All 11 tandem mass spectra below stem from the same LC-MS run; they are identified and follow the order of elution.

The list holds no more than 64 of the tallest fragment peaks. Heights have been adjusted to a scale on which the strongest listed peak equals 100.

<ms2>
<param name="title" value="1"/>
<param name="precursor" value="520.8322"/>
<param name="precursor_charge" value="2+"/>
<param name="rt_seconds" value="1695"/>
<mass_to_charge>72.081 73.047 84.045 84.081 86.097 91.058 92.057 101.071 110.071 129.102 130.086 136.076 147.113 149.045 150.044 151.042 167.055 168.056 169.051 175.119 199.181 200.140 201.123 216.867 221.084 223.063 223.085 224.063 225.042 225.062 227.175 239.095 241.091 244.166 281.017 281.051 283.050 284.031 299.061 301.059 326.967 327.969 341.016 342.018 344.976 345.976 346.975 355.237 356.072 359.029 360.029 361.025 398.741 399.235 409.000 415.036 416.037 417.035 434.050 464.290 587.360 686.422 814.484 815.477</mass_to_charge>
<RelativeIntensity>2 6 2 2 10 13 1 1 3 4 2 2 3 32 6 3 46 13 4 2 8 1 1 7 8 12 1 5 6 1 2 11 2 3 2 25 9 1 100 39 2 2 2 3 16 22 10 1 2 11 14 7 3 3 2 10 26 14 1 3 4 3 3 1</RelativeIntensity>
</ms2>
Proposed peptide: IIQVGNRIK (prob. 90%)
Monoisotopic mass: 1039.6502 Da | Backbone bonds with an ion: 5 of 8 | Protein match: General transcription factor II-I (Gtf2i, Q9ESZ8) | Position in protein: 527-535 | Order not shown by the fragments: G5-I8
Assigned peaks:
72.081: V immonium
84.045: Q-NH3 immonium
84.081: K-NH3 immonium
86.097: L/I immonium
101.071: Q immonium
129.102: y1-H2O+
130.086: y1-NH3+
147.113: y1+
199.181: a2+
227.175: b2+
355.237: b3+
399.235: y7-NH3++
464.290: y8++
587.360: y5+
686.422: y6+
814.484: y7+

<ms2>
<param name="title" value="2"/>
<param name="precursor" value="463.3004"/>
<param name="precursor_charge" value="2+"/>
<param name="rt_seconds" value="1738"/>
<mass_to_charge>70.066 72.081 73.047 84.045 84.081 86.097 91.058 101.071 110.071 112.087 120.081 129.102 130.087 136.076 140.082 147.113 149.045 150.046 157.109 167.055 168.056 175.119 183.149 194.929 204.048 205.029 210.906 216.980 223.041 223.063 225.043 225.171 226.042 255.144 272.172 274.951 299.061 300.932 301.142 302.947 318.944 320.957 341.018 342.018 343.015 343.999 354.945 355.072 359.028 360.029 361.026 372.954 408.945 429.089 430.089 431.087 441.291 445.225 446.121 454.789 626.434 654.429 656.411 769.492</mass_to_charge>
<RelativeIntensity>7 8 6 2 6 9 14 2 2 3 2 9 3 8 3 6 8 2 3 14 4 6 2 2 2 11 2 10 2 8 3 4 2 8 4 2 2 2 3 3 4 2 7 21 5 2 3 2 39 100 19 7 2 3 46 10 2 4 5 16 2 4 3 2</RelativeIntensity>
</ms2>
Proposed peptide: RIATIVPR (prob. 90%)
Monoisotopic mass: 924.5869 Da | Backbone bonds with an ion: 4 of 7 | Protein match: Calcineurin-binding protein cabin-1 (Cabin1, G3X8Q1) | Position in protein: 1011-1018 | Order not shown by the fragments: A3-V6
Assigned peaks:
70.066: P immonium
72.081: V immonium
86.097: L/I immonium
112.087: R-NH3 immonium
157.109: y1-H2O+
175.119: y1+
255.144: y2-NH3+
272.172: y2+
454.789: p-NH3++
626.434: a6+
654.429: b6+
656.411: y6+
769.492: y7+

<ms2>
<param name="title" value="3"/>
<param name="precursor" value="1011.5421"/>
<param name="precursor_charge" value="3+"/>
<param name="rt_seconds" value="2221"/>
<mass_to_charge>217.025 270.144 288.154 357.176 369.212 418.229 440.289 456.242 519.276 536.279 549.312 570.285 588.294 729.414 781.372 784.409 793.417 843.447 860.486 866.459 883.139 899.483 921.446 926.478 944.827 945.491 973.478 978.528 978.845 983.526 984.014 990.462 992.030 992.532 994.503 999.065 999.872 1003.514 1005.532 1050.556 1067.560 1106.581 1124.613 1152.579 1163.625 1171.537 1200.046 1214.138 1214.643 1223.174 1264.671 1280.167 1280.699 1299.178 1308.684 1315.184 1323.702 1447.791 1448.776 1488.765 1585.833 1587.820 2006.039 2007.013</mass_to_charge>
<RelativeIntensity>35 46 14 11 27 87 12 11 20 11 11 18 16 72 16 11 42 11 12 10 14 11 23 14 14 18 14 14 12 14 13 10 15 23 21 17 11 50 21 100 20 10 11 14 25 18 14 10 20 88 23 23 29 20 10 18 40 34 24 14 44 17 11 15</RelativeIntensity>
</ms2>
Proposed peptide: VTSVSNPTIKPHSVPSHTLPSHPLTPSSK (prob. 99%)
Monoisotopic mass: 3031.6091 Da | Backbone bonds with an ion: 17 of 28 | Protein match: Rho guanine nucleotide exchange factor 7 (Arhgef7, Q9ES28) | Position in protein: 558-586 | Order not shown by the fragments: V1-T2, P7-I9, H12-V14, S16-H17, P20-S21, P23-L24, P26-K29
Assigned peaks:
270.144: b3-H2O+
288.154: b3+
369.212: b4-H2O+
418.229: y4+
456.242: b5-H2O+
519.276: y5+
536.279: internal PSHTL
570.285: b6-H2O+
588.294: b6+
729.414: y7+
784.409: y15-H2O++
793.417: y15++
866.459: y8+
899.483: b9+
926.478: b18-H2O++
944.827: y27+++
983.526: b19-NH3++
992.030: b19++
992.532: b19++ 13C
994.503: y19-H2O++
1003.514: y19++
1005.532: p-H2O+++
1050.556: y10+
1067.560: y20++
1124.613: b11+
1163.625: y11+
1214.138: y23-H2O++
1214.643: y23-NH3++
1223.174: y23++
1264.671: y12+
1280.167: y24++
1299.178: b25-H2O++
1315.184: y25-NH3++
1323.702: y25++
1447.791: b14+
1488.765: y14+
1585.833: y15+
2006.039: y19+

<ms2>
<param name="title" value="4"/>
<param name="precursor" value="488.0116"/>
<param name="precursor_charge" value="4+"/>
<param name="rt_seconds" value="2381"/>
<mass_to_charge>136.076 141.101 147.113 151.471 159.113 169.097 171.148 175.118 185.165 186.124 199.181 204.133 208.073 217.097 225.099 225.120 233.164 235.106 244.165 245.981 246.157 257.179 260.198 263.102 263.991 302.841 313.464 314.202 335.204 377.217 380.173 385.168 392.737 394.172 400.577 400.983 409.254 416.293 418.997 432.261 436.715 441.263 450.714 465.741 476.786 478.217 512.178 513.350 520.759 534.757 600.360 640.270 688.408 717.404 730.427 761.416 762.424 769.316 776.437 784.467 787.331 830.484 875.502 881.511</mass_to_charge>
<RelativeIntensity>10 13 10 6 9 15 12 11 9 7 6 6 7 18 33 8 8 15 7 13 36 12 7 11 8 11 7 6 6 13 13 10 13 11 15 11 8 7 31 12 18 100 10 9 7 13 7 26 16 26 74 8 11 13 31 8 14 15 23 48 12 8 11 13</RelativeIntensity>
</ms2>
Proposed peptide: SHDGDKFIPAPPSSPLRK (prob. 99%)
Monoisotopic mass: 1948.0167 Da | Backbone bonds with an ion: 11 of 17 | Protein match: CCR4-NOT transcription complex subunit 10 (Cnot10, Q8BH15) | Position in protein: 508-525 | Order not shown by the fragments: S1-H2, D3-D5, P12-S14, L16-R17
Assigned peaks:
147.113: y1+
225.099: b2+
257.179: y4++
335.204: y6-H2O++
385.168: b7-H2O++
392.737: y7++
394.172: b7++
416.293: y3+
432.261: y8-H2O++
441.263: y8++
450.714: b8++
476.786: y9++
512.178: b5+
513.350: y4+
534.757: b10++
640.270: b6+
769.316: b7-H2O+
784.467: y7+
787.331: b7+
881.511: y8+

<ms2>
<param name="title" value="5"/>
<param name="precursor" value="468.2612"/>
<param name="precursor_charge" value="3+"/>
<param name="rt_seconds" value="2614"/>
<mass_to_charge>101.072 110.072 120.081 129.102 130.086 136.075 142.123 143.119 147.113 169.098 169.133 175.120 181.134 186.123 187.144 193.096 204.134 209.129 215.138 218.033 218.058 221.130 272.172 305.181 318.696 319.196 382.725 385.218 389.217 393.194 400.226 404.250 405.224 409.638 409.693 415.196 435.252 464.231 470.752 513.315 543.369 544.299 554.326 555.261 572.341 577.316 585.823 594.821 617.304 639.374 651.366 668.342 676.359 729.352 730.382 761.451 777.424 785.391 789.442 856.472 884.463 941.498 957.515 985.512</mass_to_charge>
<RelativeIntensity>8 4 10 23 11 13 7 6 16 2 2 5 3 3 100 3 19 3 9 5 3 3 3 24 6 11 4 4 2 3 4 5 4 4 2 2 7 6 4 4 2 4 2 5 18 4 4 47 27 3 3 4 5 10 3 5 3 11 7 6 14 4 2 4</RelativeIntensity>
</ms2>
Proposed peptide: TITFRPDPAVTGK (prob. 99%)
Monoisotopic mass: 1401.7616 Da | Backbone bonds with an ion: 8 of 12 | Protein match: Proline and serine-rich protein 2 (Proser2, Q8C5R2) | Position in protein: 392-404 | Order not shown by the fragments: F4-D7, P8-A9
Assigned peaks:
120.081: F immonium
129.102: y1-H2O+
130.086: y1-NH3+
147.113: y1+
169.098: internal PA
186.123: y2-H2O+
187.144: a2+
204.134: y2+
215.138: b2+
305.181: y3+
404.250: y4+
405.224: internal TFR
544.299: y10++
554.326: y6-H2O+
572.341: y6+
585.823: y11-H2O++
594.821: y11++
651.366: y12++

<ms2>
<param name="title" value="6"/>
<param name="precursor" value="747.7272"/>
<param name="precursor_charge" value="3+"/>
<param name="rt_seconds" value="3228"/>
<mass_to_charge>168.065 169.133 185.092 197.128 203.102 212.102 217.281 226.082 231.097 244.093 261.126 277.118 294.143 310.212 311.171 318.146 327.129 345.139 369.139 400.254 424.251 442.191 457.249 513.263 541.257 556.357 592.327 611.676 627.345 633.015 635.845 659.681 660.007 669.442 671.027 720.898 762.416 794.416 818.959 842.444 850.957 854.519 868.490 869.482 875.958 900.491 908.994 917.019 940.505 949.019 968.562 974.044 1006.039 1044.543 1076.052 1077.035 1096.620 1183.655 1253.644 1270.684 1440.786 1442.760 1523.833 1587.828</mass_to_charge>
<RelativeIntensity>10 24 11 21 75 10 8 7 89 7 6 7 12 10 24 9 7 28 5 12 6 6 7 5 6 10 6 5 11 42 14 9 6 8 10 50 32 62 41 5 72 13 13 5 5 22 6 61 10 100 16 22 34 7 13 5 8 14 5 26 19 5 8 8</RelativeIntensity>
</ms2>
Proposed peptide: TENPVIM(+15.99)GLSSQNGQLRGPVK (prob. 99%)
Monoisotopic mass: 2240.1583 Da | Backbone bonds with an ion: 14 of 20 | Protein match: Probable ATP-dependent RNA helicase DDX6 (Ddx6, P54823) | Position in protein: 6-26 | Order not shown by the fragments: T1-E2, G8-L9, G14-Q15, G18-K21
Assigned peaks:
169.133: internal PV-CO
197.128: internal PV
203.102: a2+
212.102: internal NP
226.082: internal EN-H2O
231.097: b2+
244.093: internal EN
261.126: internal IM(+15.99)
310.212: internal PVI
311.171: internal NPV
318.146: internal IM(+15.99)G
327.129: b3-H2O+
345.139: b3+
400.254: y4+
424.251: internal NPVI
442.191: b4+
457.249: internal PVIM(+15.99)
513.263: a5+
541.257: b5+
556.357: y5+
592.327: y11++
633.015: y18+++
635.845: y12++
669.442: y6+
671.027: y19+++
720.898: y14++
762.416: y15-CH4SO++
794.416: y15++
818.959: y16-CH4SO++
842.444: y16-NH3++
850.957: y16++
854.519: y8+
868.490: y17-CH4SO++
900.491: y17++
917.019: y18-CH4SO++
940.505: y18-NH3++
949.019: y18++
968.562: y9+
974.044: y19-CH4SO++
1006.039: y19++
1096.620: y10+
1183.655: y11+
1270.684: y12+
1440.786: y14+
1523.833: y15-CH4SO+
1587.828: y15+

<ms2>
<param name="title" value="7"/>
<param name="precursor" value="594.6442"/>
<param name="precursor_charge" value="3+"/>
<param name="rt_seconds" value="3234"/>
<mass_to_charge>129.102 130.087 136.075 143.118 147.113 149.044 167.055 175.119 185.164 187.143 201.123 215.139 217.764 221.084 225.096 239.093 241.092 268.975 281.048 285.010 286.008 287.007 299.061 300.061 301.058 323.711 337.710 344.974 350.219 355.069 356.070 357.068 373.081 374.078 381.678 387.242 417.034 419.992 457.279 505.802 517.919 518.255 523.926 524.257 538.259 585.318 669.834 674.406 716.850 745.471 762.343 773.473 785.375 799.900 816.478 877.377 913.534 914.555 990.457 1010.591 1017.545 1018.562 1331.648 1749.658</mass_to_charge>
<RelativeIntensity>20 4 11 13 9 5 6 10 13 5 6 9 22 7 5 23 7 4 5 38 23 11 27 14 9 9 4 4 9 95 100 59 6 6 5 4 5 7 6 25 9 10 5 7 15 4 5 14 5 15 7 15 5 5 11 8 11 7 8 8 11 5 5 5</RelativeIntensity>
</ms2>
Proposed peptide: VLHTLEVLDSHSFER (prob. 90%)
Monoisotopic mass: 1780.9108 Da | Backbone bonds with an ion: 8 of 14 | Protein match: Mediator of RNA polymerase II transcription subunit 12 (Med12, A2AGH6) | Position in protein: 457-471 | Order not shown by the fragments: V1-L2, L5-V7, S10-H11, S12-E14
Assigned peaks:
175.119: y1+
185.164: a2+
350.219: b3+
381.678: y6++
523.926: y13+++
524.257: y13+++ 13C
538.259: y4+
716.850: y12++
762.343: y6+
785.375: y13++
877.377: y7+
990.457: y8+
1331.648: y11+
Another precursor seems to contribute: GLLRPHVPPAAITTLAR [z=3] - b6+ 674.406, b7+ 773.473, y9+ 913.534, y10+ 1010.591

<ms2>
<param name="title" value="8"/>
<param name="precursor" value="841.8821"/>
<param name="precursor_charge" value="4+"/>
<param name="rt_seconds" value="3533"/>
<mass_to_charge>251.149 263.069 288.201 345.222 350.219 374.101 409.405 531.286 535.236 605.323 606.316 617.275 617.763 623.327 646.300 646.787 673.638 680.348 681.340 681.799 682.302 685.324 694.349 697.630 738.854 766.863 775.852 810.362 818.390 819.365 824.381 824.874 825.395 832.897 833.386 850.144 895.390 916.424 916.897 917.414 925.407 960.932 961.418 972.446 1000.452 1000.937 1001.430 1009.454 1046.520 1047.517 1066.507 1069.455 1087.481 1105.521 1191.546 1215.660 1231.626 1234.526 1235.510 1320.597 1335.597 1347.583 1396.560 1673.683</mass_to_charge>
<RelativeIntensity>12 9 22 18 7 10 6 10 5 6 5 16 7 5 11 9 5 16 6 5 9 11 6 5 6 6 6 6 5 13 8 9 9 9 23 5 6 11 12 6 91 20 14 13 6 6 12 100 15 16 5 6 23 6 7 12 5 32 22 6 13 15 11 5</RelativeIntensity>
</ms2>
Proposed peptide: HIVSWGYEDM(+15.99)LPAPDSNTGSSSENKDADLGR (prob. 99%)
Monoisotopic mass: 3363.4950 Da | Backbone bonds with an ion: 16 of 30 | Protein match: HECT domain E3 ubiquitin protein ligase 4 (Hectd4, E9Q2E4) | Position in protein: 284-314 | Order not shown by the fragments: H1-I2, S4-W5, Y7-E8, P14-D15, N17-T18, G19-S20, S21-D26, A27-D28, L29-R31
Assigned peaks:
251.149: b2+
263.069: internal DM(+15.99)
345.222: y3+
350.219: b3+
531.286: y5+
535.236: b9-H2O++
605.323: b5-H2O+
617.275: y18+++
617.763: b10++
623.327: b5+
680.348: b6+
775.852: y15++
810.362: y16-H2O++
819.365: y16++
825.395: b7-H2O+
916.897: y18-NH3++
925.407: y18++
960.932: y19++
972.446: b8+
1000.452: y9-NH3+
1000.937: y20-NH3++
1009.454: y20++
1069.455: b9-H2O+
1087.481: b9+
1191.546: y11+
1234.526: b10+
1335.597: y13+
1347.583: b11+

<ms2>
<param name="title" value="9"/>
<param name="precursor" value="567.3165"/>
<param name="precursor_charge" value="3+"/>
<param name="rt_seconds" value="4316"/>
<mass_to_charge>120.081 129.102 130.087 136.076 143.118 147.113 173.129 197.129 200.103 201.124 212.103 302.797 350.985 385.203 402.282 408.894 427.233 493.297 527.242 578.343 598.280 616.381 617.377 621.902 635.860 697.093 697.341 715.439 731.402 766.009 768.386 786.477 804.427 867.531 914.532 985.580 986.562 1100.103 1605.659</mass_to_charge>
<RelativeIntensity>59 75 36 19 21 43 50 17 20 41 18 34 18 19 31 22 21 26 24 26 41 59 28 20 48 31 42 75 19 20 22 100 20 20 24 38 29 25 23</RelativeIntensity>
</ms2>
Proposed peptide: QTSLDAVAQAVVDRVK (prob. 99%)
Monoisotopic mass: 1698.9264 Da | Backbone bonds with an ion: 9 of 15 | Protein match: TGF-beta-activated kinase 1 and MAP3K7-binding protein 1 (Tab1, Q8CF89) | Position in protein: 320-335 | Order not shown by the fragments: Q1-L4, A6-V7, V12-D13, R14-V15
Assigned peaks:
129.102: y1-H2O+
130.087: y1-NH3+
147.113: y1+
173.129: internal SL-CO
200.103: internal AQ
201.124: internal SL
212.103: b2-H2O+
402.282: y3+
493.297: y9++
527.242: b5-H2O+
578.343: y11++
598.280: b6-H2O+
616.381: y5+
635.860: y12++
697.341: b7-H2O+
715.439: y6+
768.386: b8-H2O+
786.477: y7+
914.532: y8+
985.580: y9+

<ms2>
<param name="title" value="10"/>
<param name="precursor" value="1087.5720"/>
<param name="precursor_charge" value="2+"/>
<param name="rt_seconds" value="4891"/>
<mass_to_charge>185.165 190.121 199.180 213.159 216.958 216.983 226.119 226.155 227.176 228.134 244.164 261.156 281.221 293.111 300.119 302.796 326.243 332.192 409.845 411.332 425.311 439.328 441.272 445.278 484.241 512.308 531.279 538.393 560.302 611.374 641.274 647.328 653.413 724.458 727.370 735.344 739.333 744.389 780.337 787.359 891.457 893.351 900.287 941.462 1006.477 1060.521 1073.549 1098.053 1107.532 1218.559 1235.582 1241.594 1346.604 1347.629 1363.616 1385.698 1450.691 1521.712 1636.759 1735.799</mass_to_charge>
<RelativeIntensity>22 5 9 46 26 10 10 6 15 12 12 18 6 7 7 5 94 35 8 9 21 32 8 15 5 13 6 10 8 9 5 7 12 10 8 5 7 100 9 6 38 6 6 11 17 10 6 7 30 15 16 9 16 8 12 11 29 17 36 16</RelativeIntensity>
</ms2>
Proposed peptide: IVLLVDASQQTDFPSDIANK (prob. 99%)
Monoisotopic mass: 2173.1267 Da | Backbone bonds with an ion: 16 of 19 | Protein match: Selenocysteine insertion sequence-binding protein 2-like (Secisbp2l, Q6A098) | Position in protein: 211-230 | Order not shown by the fragments: I1-V2, S8-Q9, N19-K20
Assigned peaks:
185.165: a2+
199.180: internal LL-CO
213.159: b2+
227.176: internal LL
261.156: y2+
300.119: internal PSD
326.243: b3+
332.192: y3+
411.332: a4+
425.311: internal VLLV
439.328: b4+
441.272: internal LLVD
445.278: y4+
484.241: internal PSDIA
538.393: b5+
560.302: y5+
647.328: y6+
653.413: b6+
724.458: b7+
727.370: y7-NH3+
744.389: y7+
891.457: y8+
1006.477: y9+
1107.532: y10+
1218.559: y11-NH3+
1235.582: y11+
1346.604: y12-NH3+
1450.691: y13+
1521.712: y14+
1636.759: y15+
1735.799: y16+

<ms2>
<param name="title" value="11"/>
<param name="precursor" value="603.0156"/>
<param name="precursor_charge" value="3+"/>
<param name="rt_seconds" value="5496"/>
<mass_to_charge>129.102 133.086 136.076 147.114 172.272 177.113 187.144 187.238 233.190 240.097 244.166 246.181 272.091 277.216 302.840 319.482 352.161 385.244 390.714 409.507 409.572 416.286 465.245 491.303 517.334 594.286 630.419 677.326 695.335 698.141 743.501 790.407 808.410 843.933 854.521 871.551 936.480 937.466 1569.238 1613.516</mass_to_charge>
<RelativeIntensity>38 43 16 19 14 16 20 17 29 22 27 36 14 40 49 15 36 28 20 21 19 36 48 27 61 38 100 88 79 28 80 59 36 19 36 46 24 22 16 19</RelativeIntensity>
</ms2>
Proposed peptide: VDHLETIQQLLTAVVK (prob. 99%)
Monoisotopic mass: 1806.0251 Da | Backbone bonds with an ion: 12 of 15 | Protein match: YEATS domain-containing protein 2 (Yeats2, Q3TUF7) | Position in protein: 1129-1144 | Order not shown by the fragments: V1-H3, A13-V14
Assigned peaks:
129.102: y1-H2O+
147.114: y1+
246.181: y2+
352.161: b3+
385.244: internal LTAV
416.286: y4+
465.245: b4+
491.303: y9-H2O++
517.334: y5+
594.286: b5+
630.419: y6+
677.326: b6-H2O+
695.335: b6+
743.501: y7+
790.407: b7-H2O+
808.410: b7+
871.551: y8+
936.480: b8+

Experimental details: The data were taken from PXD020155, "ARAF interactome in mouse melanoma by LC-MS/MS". The sample is from Mus musculus. Experimental condition: strain: NRAS-mutated mouse melanoma cells; material: cultured melanoma cells; medium: HAM F-12 with 10% fetal bovine serum; extract: anti-ARAF immunoprecipitation, on-bead tryptic digest. Digestion: trypsin. Fragmentation was carried out by HCD, with Q Exactive HF-X as the instrument.